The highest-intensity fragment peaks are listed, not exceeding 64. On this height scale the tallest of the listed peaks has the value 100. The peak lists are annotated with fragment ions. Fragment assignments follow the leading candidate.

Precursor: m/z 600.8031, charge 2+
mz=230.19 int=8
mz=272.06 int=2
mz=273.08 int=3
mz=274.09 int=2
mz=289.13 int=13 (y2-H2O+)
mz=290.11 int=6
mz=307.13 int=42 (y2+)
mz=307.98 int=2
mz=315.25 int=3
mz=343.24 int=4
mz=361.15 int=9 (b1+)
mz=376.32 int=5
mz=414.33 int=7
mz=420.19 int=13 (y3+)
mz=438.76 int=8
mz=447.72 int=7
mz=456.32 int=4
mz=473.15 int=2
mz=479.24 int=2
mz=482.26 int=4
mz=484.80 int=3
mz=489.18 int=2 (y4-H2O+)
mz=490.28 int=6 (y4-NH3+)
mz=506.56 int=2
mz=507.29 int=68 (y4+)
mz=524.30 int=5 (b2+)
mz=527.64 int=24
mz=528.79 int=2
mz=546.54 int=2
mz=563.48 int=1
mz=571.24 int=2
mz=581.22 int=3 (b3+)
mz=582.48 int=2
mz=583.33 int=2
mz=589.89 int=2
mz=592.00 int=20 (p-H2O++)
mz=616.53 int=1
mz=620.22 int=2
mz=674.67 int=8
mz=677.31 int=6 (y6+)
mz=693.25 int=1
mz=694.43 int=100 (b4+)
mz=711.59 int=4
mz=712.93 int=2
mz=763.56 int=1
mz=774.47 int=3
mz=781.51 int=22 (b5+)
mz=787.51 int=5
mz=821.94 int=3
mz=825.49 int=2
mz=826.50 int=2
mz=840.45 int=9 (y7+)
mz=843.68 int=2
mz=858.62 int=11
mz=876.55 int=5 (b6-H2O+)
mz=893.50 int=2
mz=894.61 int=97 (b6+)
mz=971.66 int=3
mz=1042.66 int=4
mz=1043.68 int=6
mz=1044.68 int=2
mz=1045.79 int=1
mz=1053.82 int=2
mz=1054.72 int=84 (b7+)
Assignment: [+229.1629]-MYGISLC[+57.0215]Q
Probability correct: 0.99
Mods: a TMT 6/10/11-plex tag on the N-terminus and carbamidomethylation on C7; Precursor mass error: +2.9 ppm; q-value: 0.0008; Taxon: Homo sapiens; Termini: one end was not made by the enzyme; Residues whose order the peaks leave open: none

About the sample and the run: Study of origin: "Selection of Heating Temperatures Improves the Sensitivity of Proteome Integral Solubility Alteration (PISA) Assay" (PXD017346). The material is from Homo sapiens. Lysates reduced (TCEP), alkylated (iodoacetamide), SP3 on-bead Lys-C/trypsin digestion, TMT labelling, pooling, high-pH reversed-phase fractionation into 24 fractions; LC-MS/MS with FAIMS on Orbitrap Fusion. Enzymatic digestion was performed using trypsin. Measured on Orbitrap Fusion (CID). The fragment scans are low resolution (about ±0.5 m/z).